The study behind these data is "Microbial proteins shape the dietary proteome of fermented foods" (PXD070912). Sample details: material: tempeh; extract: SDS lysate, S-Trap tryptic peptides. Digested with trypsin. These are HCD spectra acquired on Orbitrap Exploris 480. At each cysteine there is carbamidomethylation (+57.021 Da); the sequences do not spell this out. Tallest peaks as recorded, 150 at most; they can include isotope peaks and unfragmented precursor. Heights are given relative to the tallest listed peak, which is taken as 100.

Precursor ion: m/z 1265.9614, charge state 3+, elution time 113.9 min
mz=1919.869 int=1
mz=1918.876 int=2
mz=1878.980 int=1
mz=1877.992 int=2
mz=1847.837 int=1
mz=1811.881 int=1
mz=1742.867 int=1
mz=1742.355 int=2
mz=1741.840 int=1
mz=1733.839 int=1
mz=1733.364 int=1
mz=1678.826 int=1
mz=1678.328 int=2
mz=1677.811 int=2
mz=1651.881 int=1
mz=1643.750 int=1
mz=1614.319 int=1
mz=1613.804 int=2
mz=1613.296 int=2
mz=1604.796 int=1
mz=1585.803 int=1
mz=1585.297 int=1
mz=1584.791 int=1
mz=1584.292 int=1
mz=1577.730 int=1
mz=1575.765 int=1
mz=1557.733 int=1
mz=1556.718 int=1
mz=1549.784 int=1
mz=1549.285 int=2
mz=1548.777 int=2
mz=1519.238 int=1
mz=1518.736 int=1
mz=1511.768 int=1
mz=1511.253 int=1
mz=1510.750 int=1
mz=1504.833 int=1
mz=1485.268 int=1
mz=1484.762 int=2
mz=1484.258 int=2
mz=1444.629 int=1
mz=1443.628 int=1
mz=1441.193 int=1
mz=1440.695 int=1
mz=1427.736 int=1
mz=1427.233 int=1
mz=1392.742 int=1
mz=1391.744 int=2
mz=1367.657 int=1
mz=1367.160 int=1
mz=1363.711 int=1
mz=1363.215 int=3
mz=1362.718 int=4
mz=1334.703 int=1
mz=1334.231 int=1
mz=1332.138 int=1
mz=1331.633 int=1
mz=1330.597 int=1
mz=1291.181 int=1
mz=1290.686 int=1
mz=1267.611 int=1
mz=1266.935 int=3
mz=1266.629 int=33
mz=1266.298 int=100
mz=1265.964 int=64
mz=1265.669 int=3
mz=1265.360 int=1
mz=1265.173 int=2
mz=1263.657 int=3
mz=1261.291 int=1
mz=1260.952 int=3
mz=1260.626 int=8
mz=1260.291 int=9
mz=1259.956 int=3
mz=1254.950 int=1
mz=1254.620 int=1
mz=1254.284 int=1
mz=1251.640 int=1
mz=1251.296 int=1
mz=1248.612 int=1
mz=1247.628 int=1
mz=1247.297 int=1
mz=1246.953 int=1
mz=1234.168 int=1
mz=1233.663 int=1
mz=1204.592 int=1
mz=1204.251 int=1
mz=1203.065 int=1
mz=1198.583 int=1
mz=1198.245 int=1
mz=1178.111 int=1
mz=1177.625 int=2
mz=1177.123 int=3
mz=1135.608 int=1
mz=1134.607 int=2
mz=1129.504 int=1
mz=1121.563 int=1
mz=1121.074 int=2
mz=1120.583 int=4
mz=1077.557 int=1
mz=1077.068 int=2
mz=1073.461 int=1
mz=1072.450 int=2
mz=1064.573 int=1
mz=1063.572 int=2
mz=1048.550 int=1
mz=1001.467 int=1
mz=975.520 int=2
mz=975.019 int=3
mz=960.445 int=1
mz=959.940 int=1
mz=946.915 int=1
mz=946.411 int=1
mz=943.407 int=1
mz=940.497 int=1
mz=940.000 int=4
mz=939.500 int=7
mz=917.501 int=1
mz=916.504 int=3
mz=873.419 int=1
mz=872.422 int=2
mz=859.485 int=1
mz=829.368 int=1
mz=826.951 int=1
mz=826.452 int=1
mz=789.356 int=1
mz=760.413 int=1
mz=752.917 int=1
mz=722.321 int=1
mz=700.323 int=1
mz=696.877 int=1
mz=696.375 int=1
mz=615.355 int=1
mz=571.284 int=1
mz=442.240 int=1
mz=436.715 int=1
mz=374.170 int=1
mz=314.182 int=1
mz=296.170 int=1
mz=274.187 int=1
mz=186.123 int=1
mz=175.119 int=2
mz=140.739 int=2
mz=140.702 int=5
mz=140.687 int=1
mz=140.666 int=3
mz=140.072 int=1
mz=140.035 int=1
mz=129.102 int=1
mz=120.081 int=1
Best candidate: GKQQEEENEGSNILSGFAPEFLKEAFGVNMQIVR (firm)
Formula: C166H259N45O55S
Theoretical neutral mass: 3794.8574 Da
Precursor mass error: +1.3 ppm
Intensity explained: 87%
Bonds covered: 29 of 33
Fragment matches: {"1266.30": "precursor 3+ isotope", "1265.96": "precursor 3+", "1266.63": "precursor 3+ 2nd isotope", "1260.29": "precursor-NH3 3+", "1260.63": "precursor-NH3 3+ isotope", "939.50": "y16 2+", "940.00": "y16 2+ isotope", "1120.58": "y20 2+", "1362.72": "y25 2+", "1363.22": "y25 2+ isotope", "975.02": "y17 2+", "1259.96": "precursor-H2O 3+", "1263.66": "y11", "1260.95": "precursor-NH3 3+ 2nd isotope", "916.50": "y8", "1177.12": "y21 2+", "1613.80": "y29 2+ isotope", "1177.63": "y21 2+ isotope", "1484.26": "y27 2+", "1134.61": "y10", "1063.57": "y9", "1877.99": "y16", "1077.07": "y19 2+", "1613.30": "y29 2+", "1484.76": "y27 2+ isotope", "1549.29": "y28 2+ isotope", "975.52": "y17 2+ isotope", "1742.36": "y31 2+ isotope", "1918.88": "b18", "1548.78": "y28 2+", "1391.74": "y12", "175.12": "y1", "1072.45": "b9", "1677.81": "y30 2+", "1331.63": "b24 2+", "1741.84": "y31 2+", "1427.74": "y26 2+ isotope", "1556.72": "b14", "760.41": "y6", "1440.70": "b26 2+", "1427.23": "y26 2+", "1367.16": "b25 2+", "1367.66": "b25 2+ isotope", "1441.19": "b26 2+ isotope", "1443.63": "b13", "1878.98": "y16 isotope", "826.45": "y14 2+", "829.37": "b7", "1204.59": "y32 3+ isotope", "186.12": "b2", "1290.69": "y23 2+", "571.28": "b5", "696.38": "y12 2+", "1919.87": "b18 isotope", "1332.14": "b24 2+ isotope", "314.18": "b3", "1504.83": "y13", "1233.66": "y22 2+", "1363.71": "y25 2+ 2nd isotope", "700.32": "b6", "1847.84": "b17", "1291.18": "y23 2+ isotope", "1135.61": "y10 isotope", "1048.55": "y18 2+", "943.41": "b8", "1064.57": "y9 isotope", "1073.46": "b9 isotope", "1204.25": "y32 3+", "442.24": "b4", "940.50": "y16 2+ 2nd isotope", "1234.17": "y22 2+ isotope", "917.50": "y8 isotope", "1485.27": "y27 2+ 2nd isotope", "1643.75": "b15", "959.94": "b18 2+", "1518.74": "b28 2+", "696.88": "y12 2+ isotope", "1519.24": "b28 2+ isotope", "1392.74": "y12 isotope", "1261.29": "precursor-NH3 3+ 3rd isotope", "1614.32": "y29 2+ 2nd isotope", "1742.87": "y31 2+ 2nd isotope", "120.08": "F immonium", "960.45": "b18 2+ isotope", "1549.78": "y28 2+ 2nd isotope", "374.17": "int PEF", "1604.80": "y29-NH3 2+", "1203.07": "b22 2+", "1246.95": "y33 3+", "296.17": "b3-H2O", "1557.73": "b14 isotope", "752.92": "y13 2+", "722.32": "b13 2+", "1575.77": "b29 2+", "1444.63": "b13 isotope", "826.95": "y14 2+ isotope", "859.49": "y7", "1247.30": "y33 3+ isotope", "1247.63": "y33 3+ 2nd isotope", "1651.88": "y14", "274.19": "y2"}